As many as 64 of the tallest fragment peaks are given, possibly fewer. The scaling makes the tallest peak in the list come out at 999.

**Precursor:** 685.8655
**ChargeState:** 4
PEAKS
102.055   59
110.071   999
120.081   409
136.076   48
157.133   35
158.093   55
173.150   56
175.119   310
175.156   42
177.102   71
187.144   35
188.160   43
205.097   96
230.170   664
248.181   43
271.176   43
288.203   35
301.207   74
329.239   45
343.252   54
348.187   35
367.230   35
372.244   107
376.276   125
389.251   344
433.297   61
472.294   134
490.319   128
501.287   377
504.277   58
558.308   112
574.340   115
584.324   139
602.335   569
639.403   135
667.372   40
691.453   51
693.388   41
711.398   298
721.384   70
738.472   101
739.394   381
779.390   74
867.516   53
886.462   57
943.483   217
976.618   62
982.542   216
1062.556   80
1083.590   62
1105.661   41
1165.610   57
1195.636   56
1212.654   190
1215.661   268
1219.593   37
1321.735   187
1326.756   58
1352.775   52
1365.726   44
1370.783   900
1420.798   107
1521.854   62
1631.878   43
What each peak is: 376.276 -> y_1 +K[TMT6plex], 433.297 -> y_2 +G, 490.319 -> y_3 +G, 976.618 -> y_5 +EK[TMT6plex], 1105.661 -> y_6 +E, 1321.735 -> y_8 +SE, 1420.798 -> y_9 +V, 1521.854 -> y_10 +T, 301.207 -> b_1 +[TMT6plex]-A, 372.244 -> b_2 +A, 501.287 -> b_3 +E, 602.335 -> b_4 +T, 739.394 -> b_5 +H, 886.462 -> b_6 +F, 943.483 -> b_7 +G, 1219.593 -> b_9 +FE, 584.324 -> b_4-H2O, 721.384 -> b_5-H2O, 574.340 -> a_4, 711.398 -> a_5, 177.102 -> internal FG-CO, 205.097 -> internal FG, 102.055 -> Imm-E, 110.071 -> Imm-H, 120.081 -> Imm-F, 230.170 -> tag ion
Top candidate: [TMT6plex]-AAETHFGFETVSEEEK[TMT6plex]GGK[TMT6plex] (prob. 0.99)
Modifications: a TMT 6/10/11-plex tag on the N-terminus, a TMT 6/10/11-plex tag on K16 and a TMT 6/10/11-plex tag on K19; Elemental formula: C113[13C]12H193N26[15N]3O39; Calculated mass: 2739.4324 Da; Intensity explained: 57%; Backbone bonds with an ion: 15 of 18; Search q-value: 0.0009; Protein's organism: Homo sapiens

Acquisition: Origin (species): Homo sapiens. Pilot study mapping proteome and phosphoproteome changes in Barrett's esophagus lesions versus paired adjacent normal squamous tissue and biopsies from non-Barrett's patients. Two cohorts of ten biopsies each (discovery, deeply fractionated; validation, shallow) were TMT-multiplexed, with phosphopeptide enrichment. For digestion, trypsin was used. Which instrument? Q Exactive HF-X. Where isotope peaks gave a fragment's charge, it was converted to its singly charged m/z.